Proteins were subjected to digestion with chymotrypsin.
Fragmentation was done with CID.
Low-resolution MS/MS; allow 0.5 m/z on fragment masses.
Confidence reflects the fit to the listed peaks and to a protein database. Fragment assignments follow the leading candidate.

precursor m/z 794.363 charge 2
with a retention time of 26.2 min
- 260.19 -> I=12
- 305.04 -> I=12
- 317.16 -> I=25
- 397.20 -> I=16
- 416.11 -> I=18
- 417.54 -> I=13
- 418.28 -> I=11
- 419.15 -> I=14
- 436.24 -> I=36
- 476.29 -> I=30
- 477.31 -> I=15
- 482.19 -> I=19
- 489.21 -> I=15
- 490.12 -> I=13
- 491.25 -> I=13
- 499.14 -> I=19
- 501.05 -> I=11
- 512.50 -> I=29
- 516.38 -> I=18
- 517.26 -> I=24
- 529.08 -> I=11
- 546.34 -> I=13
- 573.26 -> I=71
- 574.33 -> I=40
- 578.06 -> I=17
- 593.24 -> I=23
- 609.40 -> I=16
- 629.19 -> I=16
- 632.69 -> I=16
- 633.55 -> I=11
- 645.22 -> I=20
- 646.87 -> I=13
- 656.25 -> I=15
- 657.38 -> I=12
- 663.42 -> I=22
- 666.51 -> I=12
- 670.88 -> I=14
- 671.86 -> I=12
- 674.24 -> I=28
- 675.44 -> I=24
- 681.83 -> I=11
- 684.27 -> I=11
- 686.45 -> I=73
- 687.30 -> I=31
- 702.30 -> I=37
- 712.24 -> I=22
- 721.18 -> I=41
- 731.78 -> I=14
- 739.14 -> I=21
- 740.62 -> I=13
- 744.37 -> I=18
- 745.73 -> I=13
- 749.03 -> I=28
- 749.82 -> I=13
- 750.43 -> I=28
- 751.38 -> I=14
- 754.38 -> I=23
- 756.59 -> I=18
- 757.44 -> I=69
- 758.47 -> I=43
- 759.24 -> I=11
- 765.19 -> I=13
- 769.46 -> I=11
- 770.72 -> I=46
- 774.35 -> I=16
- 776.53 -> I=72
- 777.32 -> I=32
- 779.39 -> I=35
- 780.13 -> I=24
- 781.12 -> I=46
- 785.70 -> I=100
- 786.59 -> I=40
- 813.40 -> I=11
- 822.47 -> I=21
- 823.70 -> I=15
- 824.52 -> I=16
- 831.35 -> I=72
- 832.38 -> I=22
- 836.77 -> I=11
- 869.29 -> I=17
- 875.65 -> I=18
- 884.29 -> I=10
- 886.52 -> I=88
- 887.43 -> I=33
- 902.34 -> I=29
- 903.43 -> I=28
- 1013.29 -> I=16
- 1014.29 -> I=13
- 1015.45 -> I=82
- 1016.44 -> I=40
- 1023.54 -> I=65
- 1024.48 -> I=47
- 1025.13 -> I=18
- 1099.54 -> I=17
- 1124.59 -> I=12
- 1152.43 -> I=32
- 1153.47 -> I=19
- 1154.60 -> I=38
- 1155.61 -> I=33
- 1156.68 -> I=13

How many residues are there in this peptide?
13 residues.

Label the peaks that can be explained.
b3-H2O (317.16); y3-H2O (418.28); y3 (436.24); y8²⁺ (512.50); y4 (573.26); y11²⁺ (670.88); b6-H2O (684.27); y5 (686.45); y5 13C (687.30); b6 (702.30); y6 (757.44); y6 13C (758.47); precursor-H2O²⁺ (785.70); b7 (831.35); b7 13C (832.38); y7 (886.52); y7 13C (887.43); b8 (902.34); b9 (1015.45); b9 13C (1016.44); y8 (1023.54); y8 13C (1024.48); b10 (1152.43); b10 13C (1153.47); y9 (1154.60); y9 13C (1155.61)

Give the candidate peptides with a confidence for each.
SC[Carbamidomethyl]SVMHEALHNRF
Assignment confidence: very high, 99%
Also possible: none in contention

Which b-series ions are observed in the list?
b6, b7, b8, b9 and b10.

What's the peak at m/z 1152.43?
The annotation at m/z 1152.43 is b10, which stands for the first 10 residues (SCSVMHEALH), charge 1+.

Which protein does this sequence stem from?
Immunoglobulin heavy constant gamma 3 (IGHG3, P01860), residues 354 to 366.

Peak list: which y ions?
y3, y4, y5, y6, y7, y8, y9 and y11.